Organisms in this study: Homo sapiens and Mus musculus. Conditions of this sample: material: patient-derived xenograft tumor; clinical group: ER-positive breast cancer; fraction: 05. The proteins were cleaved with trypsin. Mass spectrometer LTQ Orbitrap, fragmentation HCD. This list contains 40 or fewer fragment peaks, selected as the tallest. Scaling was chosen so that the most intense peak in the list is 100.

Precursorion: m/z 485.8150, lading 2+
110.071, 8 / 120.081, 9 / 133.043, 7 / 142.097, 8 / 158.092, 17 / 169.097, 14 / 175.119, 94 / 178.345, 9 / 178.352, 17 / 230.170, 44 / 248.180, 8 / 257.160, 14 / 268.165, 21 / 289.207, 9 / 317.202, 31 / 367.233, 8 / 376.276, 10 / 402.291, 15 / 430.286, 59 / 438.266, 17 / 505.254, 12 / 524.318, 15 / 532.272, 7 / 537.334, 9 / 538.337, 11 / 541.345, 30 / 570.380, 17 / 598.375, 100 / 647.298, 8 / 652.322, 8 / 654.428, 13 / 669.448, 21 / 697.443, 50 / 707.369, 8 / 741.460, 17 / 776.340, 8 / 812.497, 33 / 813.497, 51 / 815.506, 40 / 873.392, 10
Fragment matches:
- b4, 598.38
- y1, 175.12
- b2, 430.29
- b5, 697.44
- whole tag, 230.17
- b1, 317.20
- y5, 541.35
- a5, 669.45
- int(PAV), 268.17
- a4, 570.38
- y1-17, 158.09
- a2, 402.29
- y5-17, 524.32
- y2-17, 257.16
- int(PA), 169.10
- y6, 654.43
- a1, 289.21
- int(PAVV), 367.23
Putative IDs:
  [+229.1629]-SLPAVVR [98%]
PTMs: a TMT 6/10/11-plex tag on the N-terminus
Mass error: -2.0 ppm
Bond coverage: 5 of 6
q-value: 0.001
Source protein: HAUS augmin-like complex subunit 3 (HAUS3, Q68CZ6)
Location: 335-341
Taxon: Homo sapiens
Neutral mass: 969.615 Da
Order taken from the database: P3-A4